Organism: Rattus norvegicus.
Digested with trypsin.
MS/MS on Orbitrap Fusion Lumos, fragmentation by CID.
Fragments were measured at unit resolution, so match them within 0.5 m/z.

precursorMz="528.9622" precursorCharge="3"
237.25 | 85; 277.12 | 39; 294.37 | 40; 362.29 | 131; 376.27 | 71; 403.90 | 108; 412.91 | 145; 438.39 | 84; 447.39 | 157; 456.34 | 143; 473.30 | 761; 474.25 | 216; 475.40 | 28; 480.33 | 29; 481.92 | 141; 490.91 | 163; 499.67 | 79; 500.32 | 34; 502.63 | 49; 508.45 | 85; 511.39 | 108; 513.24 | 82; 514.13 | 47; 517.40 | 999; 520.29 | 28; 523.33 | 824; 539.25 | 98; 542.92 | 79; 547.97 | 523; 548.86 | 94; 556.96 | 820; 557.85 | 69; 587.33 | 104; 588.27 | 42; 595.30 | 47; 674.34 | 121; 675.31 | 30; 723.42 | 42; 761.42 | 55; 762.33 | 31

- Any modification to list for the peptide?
  Yes, a TMT 6/10/11-plex tag on the N-terminus and a TMT 6/10/11-plex tag on K10.

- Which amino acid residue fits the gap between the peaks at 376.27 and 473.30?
  A difference of 97.03 is observed; it matches proline (P), residue mass 97.05.

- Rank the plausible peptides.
  [+229.1629]-IHDQTSSNPK[+229.1629] (99%)

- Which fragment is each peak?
  237.25: y2^2 | 294.37: y3^2 | 362.29: b4^2 | 376.27: y1 | 403.90: b5-18^2 | 412.91: b5^2 | 447.39: b6-18^2 | 456.34: b6^2 or y2-17 | 473.30: y2 | 474.25: y2 iso1 | 480.33: b2 | 490.91: b7-18^2 | 499.67: b7^2 | 523.33: prec-18^3 | 547.97: b8-18^2 | 556.96: b8^2 | 587.33: y3 | 588.27: y3 iso1 | 595.30: b3 | 674.34: y4 | 675.31: y4 iso1 | 723.42: b4 | 761.42: y5 | 762.33: y5 iso1